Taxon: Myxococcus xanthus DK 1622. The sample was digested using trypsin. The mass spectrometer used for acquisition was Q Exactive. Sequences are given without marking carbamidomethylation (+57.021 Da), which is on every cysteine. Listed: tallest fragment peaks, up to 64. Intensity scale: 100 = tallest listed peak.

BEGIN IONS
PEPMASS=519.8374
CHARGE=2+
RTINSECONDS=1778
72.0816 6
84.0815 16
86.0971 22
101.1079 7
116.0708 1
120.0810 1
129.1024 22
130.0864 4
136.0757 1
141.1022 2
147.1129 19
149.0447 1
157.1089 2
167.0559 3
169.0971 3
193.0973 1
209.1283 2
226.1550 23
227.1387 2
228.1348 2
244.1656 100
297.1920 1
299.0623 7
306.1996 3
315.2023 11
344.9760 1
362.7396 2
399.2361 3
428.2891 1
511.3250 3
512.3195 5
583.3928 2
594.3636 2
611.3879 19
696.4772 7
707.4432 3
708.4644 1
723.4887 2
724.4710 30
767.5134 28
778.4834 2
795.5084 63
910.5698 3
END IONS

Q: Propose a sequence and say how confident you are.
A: RIEIVLAPK (99%)

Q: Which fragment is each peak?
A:
| m/z | ion |
|---|---|
| 147.11 | y1 +K |
| 244.17 | y2 +P |
| 315.20 | y3 +A |
| 428.29 | y4 +L |
| 399.24 | b3 +RIE |
| 512.32 | b4 +I |
| 611.39 | b5 +V |
| 306.20 | b5++ |
| 724.47 | b6 +L |
| 362.74 | b6++ |
| 795.51 | b7 +A |
| 129.10 | y1-H2O |
| 130.09 | y1-NH3 |
| 226.16 | y2-H2O |
| 227.14 | y2-NH3 |
| 594.36 | b5-NH3 |
| 297.19 | b5-H2O++ |
| 707.44 | b6-NH3 |
| 778.48 | b7-NH3 |
| 583.39 | a5 |
| 696.48 | a6 |
| 767.51 | a7 |
| 511.33 | parent-NH3++ |
| 141.10 | internal AP-CO |
| 169.10 | internal AP |
| 72.08 | imm(V) |
| 84.08 | imm(K-NH3) |
| 86.10 | imm(L/I) |
| 101.11 | imm(K) |

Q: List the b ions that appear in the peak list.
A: b3, b4, b5, b6 and b7.

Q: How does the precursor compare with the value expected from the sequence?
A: Calculated m/z 519.8371 implies an error of +0.5 ppm.